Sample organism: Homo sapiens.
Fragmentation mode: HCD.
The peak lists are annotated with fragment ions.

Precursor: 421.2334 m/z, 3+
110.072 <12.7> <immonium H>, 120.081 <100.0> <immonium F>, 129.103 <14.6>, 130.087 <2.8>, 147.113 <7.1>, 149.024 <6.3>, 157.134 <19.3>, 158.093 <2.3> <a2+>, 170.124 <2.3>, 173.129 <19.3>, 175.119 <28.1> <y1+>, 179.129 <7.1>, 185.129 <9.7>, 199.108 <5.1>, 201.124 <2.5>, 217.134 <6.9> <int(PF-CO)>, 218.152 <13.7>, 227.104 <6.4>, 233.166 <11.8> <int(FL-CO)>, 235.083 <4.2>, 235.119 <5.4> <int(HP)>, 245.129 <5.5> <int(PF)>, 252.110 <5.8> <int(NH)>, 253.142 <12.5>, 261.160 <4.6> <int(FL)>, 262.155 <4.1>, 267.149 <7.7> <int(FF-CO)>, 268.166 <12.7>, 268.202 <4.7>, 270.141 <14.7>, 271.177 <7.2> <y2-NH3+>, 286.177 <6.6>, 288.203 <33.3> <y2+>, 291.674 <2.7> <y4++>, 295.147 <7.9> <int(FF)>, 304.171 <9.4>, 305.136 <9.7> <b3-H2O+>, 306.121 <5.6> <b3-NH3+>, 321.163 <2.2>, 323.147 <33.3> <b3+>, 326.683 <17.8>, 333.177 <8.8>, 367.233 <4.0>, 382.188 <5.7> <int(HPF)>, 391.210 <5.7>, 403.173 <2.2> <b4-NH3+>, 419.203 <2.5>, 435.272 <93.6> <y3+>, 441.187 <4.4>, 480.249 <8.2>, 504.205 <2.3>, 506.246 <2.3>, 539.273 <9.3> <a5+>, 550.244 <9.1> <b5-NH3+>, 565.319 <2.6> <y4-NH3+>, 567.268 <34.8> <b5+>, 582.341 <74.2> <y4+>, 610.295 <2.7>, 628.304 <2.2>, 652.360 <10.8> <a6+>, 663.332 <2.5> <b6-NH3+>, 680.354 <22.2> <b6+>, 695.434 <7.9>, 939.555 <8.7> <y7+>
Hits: {"ANHPFLFFIR": 0.99}
Chemical formula: C63H88N16O12 | Explained intensity: 69% | Cleavages seen: 6 of 9 | Neutral mass: 1260.678 Da